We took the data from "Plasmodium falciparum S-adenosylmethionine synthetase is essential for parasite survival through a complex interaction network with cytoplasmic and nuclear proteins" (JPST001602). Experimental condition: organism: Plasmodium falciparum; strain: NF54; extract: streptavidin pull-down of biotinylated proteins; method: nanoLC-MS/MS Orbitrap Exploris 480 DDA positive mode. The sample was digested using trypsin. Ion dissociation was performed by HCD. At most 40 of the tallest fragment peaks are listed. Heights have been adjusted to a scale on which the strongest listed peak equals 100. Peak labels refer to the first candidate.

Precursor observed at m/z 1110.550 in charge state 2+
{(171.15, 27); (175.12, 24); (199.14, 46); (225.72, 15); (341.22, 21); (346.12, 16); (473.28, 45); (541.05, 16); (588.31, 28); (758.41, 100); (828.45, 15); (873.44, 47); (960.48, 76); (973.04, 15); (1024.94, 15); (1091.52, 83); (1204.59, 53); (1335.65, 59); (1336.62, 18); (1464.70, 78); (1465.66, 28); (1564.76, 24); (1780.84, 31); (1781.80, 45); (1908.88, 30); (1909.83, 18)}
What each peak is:
ion	m/z
a2	171.15
y1	175.12
b2	199.14
int. VLGA	341.22
int. GAGC(+57.02)	346.12
y4	473.28
y5	588.31
y7	758.41
y8	873.44
y9	960.48
y10	1091.52
y11	1204.59
y12	1335.65
y13	1464.70
y18	1908.88
Rank 1: VVLGAGC(+57.02)VEMLMSN(+0.98)AVDNLAR (very strong, 99%)
PTMs: carbamidomethylation on C7 and deamidation on N14
Formula: C92H158N26O31S3
Calculated monoisotopic mass: 2219.0748 Da
Backbone bonds with an ion: 12 of 20
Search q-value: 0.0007
Neutral mass: 2219.085 Da
Stretches of unproven order: G4-V8, A15-V16, N18-A20